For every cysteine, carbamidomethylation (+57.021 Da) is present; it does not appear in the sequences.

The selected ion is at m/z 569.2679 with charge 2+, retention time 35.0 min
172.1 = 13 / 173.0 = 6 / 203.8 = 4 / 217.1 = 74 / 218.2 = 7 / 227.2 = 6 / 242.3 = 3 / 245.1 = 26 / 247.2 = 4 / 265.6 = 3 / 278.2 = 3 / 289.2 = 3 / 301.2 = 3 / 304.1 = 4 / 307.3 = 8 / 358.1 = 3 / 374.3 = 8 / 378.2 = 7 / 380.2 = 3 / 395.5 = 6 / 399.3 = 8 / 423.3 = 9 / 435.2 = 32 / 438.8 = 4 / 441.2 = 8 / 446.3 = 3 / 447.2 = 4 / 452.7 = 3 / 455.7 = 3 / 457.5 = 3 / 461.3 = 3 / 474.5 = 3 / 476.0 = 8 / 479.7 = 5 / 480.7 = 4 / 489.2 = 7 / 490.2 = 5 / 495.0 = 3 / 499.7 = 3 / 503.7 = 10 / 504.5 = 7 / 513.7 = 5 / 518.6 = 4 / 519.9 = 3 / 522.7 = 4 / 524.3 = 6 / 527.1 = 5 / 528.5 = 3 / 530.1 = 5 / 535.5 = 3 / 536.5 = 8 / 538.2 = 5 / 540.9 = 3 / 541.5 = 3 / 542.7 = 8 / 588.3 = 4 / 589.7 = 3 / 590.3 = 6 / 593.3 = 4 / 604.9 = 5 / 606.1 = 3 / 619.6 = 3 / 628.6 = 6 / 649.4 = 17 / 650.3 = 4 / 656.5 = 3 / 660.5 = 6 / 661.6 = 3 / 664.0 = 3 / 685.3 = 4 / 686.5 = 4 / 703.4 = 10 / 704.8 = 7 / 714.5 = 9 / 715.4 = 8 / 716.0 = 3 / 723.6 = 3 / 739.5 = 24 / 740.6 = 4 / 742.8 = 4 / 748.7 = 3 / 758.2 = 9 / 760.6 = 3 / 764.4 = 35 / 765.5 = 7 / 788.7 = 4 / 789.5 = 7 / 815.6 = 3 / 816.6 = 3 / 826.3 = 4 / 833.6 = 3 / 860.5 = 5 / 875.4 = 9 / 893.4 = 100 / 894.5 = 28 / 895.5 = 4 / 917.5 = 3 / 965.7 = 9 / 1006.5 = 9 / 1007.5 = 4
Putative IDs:
1. MIEDTLGACK (confidence 0.99)
Molecular formula: C46H80N12O17S2
Mass error: +0.6 ppm
Intensity explained: 52%
Backbone bonds with an ion: 8 of 9
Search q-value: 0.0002
Residues the ladder does not order: C9-K10
Annotated peaks: 893.4 y8 | 217.1 a2 | 764.4 y7 | 435.2 y4 | 894.5 y8 iso1 | 245.1 b2 | 649.4 y6 | 503.7 y9^2+ | 703.4 b6 | 1006.5 y9 | 875.4 y8-H2O | 307.3 y2 | 374.3 b3 | 378.2 y3 | 765.5 y7 iso1 | 489.2 b4 | 590.3 b5 | 227.2 b2-H2O | 1007.5 y9 iso1 | 650.3 y6 iso1 | 461.3 a4 | 289.2 y2-H2O

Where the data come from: Species sampled: Sus scrofa domesticus. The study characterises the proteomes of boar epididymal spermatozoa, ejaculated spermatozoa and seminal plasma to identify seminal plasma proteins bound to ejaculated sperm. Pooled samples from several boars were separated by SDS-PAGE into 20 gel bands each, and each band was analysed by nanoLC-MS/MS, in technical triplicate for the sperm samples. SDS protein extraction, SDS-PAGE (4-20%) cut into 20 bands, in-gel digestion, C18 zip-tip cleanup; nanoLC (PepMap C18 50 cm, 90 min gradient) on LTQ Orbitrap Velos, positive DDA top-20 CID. The protein sample was treated with trypsin for digestion. Peptides were fragmented with CID and the spectra were recorded on LTQ Orbitrap Velos. Fragment tolerance: 0.5 m/z.